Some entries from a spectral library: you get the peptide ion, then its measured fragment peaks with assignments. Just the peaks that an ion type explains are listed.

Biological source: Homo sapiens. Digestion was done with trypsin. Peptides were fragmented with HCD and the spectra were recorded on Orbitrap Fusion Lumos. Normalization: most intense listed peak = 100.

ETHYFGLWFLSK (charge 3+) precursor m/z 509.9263
129.102 39 y1-H2O
130.086 20 y1-NH3
136.076 36 immonium Y
147.113 41 y1
159.092 100 immonium W
216.135 14 y2-H2O
234.145 78 y2
332.179 47 y5-NH3^2
340.693 16 y5^2
347.230 46 y3
350.147 15 b3-H2O
368.160 14 b3
494.299 87 y4
513.205 16 b4-H2O
531.217 11 b4
660.280 13 b5-H2O
680.379 72 y5
717.301 49 b6-H2O
735.313 32 b6
820.404 20 a7
830.384 14 b7-H2O
848.398 34 b7
Estimated confidence: confident

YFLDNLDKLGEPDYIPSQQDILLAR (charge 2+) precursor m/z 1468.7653
175.119 9 y1
246.156 6 y2
283.144 7 a2
311.139 10 b2
343.162 8 internal LDN
359.241 6 y3
424.227 3 b3
428.252 3 internal KLGE
456.247 3 internal LDNL
458.186 3 internal DNLD
472.326 7 y4
539.252 4 b4
585.409 23 y5
636.271 8 b5-NH3
653.294 7 b5
738.381 5 a6
749.356 6 b6-NH3
766.379 9 b6
828.497 4 y7
864.382 4 b7-NH3
881.405 9 b7
1009.501 8 b8
1028.556 4 y18^2
1043.579 3 y9
1077.549 3 y19-NH3^2
1104.572 10 b9-H2O
1105.571 13 b9-H2O isotope
1122.584 25 b9
1123.590 28 b9 isotope
1140.637 83 y10
1179.607 7 b10
1180.603 7 b10 isotope
1199.638 3 y21^2
1253.725 11 y11
1254.724 13 y11 isotope
1291.625 4 b11-NH3
1308.648 26 b11
1309.650 32 b11 isotope
1416.780 24 y12
1417.786 32 y12 isotope
1460.255 8 prec-NH3^2
1460.750 19 prec-NH3^2 isotope
1520.730 7 b13
1521.727 10 b13 isotope
1611.834 4 y14-NH3
1628.862 53 y14
1629.863 100 y14 isotope
1757.912 4 y15
1779.856 3 b15-NH3
1796.885 8 b15
1797.876 16 b15 isotope
1814.925 28 y16
Estimated confidence: probable